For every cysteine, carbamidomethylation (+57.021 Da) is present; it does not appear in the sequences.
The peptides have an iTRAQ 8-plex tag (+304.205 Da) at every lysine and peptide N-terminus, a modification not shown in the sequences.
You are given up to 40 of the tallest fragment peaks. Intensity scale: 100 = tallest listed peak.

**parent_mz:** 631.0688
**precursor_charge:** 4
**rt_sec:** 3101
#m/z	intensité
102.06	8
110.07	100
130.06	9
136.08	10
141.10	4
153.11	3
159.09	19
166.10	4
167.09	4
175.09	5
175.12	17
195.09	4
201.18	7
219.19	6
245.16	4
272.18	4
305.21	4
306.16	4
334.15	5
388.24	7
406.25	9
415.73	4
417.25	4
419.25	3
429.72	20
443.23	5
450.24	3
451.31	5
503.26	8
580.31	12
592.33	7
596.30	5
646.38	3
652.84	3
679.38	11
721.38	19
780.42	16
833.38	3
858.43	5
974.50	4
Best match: unidentified
Neutral mass: 2520.246 Da

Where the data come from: Enzyme used for proteolysis: trypsin. Measurements were performed with Q Exactive as the instrument.